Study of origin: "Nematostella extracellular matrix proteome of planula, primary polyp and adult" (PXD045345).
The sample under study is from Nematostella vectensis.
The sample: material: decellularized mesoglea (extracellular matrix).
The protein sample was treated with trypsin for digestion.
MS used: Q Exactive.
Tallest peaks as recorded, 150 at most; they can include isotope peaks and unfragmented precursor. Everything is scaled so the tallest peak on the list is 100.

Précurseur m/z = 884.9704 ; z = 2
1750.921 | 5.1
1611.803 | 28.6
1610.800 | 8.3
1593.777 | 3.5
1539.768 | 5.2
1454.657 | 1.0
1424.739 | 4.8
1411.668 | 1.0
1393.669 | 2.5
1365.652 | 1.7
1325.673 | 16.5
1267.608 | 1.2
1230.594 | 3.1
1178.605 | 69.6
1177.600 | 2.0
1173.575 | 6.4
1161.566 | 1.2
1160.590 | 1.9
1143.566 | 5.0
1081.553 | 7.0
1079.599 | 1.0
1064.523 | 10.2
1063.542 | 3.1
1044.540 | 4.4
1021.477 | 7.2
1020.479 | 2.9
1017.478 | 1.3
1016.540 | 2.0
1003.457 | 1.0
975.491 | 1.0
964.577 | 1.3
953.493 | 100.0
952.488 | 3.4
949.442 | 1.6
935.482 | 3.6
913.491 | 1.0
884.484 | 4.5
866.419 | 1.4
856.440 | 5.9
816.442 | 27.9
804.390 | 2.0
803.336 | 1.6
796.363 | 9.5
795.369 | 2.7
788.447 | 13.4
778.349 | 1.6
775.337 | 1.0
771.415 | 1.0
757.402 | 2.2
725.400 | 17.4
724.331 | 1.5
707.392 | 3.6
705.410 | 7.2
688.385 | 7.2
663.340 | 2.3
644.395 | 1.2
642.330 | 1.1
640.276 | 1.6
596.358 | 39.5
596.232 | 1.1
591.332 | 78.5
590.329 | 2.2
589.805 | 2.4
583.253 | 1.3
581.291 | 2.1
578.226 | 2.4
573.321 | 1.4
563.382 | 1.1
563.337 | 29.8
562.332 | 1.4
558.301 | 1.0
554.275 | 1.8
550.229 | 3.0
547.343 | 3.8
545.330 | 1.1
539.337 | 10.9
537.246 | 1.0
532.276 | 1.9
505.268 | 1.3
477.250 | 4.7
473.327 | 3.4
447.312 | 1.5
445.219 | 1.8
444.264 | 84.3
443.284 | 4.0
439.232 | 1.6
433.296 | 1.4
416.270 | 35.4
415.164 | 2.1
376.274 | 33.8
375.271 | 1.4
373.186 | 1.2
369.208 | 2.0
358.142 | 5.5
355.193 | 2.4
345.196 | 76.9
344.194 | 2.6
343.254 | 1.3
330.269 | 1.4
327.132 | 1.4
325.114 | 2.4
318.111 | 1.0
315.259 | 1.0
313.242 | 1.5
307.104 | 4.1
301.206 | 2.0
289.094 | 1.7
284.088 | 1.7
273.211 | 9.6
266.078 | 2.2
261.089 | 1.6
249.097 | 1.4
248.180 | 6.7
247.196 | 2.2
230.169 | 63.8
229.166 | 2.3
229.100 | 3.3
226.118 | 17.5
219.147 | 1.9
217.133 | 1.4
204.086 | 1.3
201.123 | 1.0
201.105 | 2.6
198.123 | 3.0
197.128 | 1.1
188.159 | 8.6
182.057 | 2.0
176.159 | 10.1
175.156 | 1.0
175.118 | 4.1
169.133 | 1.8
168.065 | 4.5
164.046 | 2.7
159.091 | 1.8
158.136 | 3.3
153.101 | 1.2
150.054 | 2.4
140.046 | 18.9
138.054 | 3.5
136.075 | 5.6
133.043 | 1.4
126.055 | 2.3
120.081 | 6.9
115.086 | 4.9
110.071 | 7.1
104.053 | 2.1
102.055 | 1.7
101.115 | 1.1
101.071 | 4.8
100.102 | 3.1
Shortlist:
- [TMT6plex]-DVFPQPMEGYK[TMT6plex]: very strong, 99%
Molecular formula: C76[13C]8H127N15[15N]2O22S | Theoretical neutral mass: 1767.9271 Da | Mass error: -0.5 ppm | Intensity explained: 74% | Protein: Mitochondrial import receptor subunit TOM40 homolog (NEMVEDRAFT_v1g243212, A7S6J4) | Location: 60-70 | Measured neutral mass: 1767.926 Da | Order not shown by the fragments: none
Assignments: y1 = 376.274, y2 = 539.337, y3 = 596.358, y4 = 725.400, y5 = 856.440, y6 = 953.493, y6^2+ = 477.250, y7 = 1081.553, y8 = 1178.605, y8^2+ = 589.805, y9 = 1325.673, y9^2+ = 663.340, y10 = 1424.739, b1 = 345.196, b2 = 444.264, b3 = 591.332, b4 = 688.385, b5 = 816.442, b6 = 913.491, b7 = 1044.540, b8 = 1173.575, b9 = 1230.594, b10 = 1393.669, y4-18 = 707.392, y6-18 = 935.482, y7-18 = 1063.542, y7-17 = 1064.523, y7-18^2+ = 532.276, y8-18 = 1160.590, y8-17^2+ = 581.291, b3-18 = 573.321, a2 = 416.270, a3 = 563.337, a5 = 788.447, a7 = 1016.540, PQ-28 internal = 198.123, PM-28 internal = 201.105, PQ internal = 226.118, PM internal = 229.100, ME internal = 261.089, MEG internal = 318.111, VFP internal = 344.194, PME internal = 358.142, FPQ internal = 373.186, PMEG internal = 415.164, PMEGY internal = 578.226, PQPME internal = 583.253, PQPMEG internal = 640.276, immonium Q = 101.071, immonium E = 102.055, immonium M = 104.053, immonium F = 120.081, immonium Y = 136.075, tag ion = 230.169